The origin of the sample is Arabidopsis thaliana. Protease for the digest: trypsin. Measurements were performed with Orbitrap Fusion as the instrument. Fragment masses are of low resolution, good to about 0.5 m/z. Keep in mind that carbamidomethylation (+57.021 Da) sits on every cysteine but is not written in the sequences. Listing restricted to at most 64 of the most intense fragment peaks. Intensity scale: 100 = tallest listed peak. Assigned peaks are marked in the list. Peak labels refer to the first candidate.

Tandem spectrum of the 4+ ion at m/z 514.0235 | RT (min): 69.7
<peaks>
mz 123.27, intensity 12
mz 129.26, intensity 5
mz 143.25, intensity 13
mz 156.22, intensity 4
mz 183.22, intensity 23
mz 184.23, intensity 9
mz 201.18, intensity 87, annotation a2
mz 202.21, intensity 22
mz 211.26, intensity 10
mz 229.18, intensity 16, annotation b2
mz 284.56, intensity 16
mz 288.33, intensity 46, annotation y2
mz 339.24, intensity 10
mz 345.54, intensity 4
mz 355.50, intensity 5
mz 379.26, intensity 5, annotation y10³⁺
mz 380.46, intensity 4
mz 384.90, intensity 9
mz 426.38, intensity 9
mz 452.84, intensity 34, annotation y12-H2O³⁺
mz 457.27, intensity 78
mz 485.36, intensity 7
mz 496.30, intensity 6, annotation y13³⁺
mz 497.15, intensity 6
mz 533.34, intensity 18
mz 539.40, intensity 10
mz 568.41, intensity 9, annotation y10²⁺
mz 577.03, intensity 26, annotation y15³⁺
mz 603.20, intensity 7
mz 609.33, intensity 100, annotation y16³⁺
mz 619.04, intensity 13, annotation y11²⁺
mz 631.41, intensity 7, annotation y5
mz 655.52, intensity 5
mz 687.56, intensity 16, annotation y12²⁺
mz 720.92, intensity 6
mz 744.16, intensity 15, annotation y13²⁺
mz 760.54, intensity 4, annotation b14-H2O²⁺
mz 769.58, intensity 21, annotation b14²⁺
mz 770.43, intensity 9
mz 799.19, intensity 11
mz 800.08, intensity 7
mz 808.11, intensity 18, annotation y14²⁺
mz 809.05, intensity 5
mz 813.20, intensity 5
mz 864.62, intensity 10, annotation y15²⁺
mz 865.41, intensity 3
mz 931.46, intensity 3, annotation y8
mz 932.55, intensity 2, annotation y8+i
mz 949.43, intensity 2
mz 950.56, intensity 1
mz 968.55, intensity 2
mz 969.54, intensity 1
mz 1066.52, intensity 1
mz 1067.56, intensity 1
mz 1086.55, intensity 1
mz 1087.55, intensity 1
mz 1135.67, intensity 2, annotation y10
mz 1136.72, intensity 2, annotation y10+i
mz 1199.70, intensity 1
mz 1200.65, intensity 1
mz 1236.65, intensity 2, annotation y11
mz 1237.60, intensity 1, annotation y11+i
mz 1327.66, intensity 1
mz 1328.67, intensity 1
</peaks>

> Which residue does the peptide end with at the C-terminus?
The residue is arginine (R).

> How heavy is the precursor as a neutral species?
That works out to 2052.065 Da: (m/z − 1.00728) × 4.

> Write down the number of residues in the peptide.
Number of residues: 18.

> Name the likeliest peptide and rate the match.
DLPLQIHTGFGDKDLDLR [99%]

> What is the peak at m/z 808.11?
You are looking at y14²⁺ at m/z 808.11, which corresponds to the last 14 residues (QIHTGFGDKDLDLR), charge 2+.